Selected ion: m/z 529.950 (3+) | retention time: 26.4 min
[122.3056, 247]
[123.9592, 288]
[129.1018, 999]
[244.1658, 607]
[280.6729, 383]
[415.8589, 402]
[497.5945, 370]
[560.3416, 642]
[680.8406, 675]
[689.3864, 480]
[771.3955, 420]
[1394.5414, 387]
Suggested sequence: KVVGSDNAQESTKPK [fairly high]
Formula: C66H114N20O25; Intensity explained: 71%; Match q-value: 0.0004; Observed mass: 1586.828 Da; Order not shown by the fragments: K1-V2, V3-A8, S11-K13, P14-K15
Fragment matches:
[122.3056, 247] (?)
[123.9592, 288] (?)
[129.1018, 999] (y1-18)
[244.1658, 607] (y2)
[280.6729, 383] (y5^2)
[415.8589, 402] (?)
[497.5945, 370] (?)
[560.3416, 642] (y5)
[680.8406, 675] (y13^2)
[689.3864, 480] (y6)
[771.3955, 420] (b8)
[1394.5414, 387] (?)

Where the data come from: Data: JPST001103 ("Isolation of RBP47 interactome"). The sample is from Arabidopsis thaliana. Experimental condition: material: leaf; extract: anti-GFP immunoprecipitate, on-bead tryptic digest. Cleaved with trypsin. The instrument used was LTQ Orbitrap.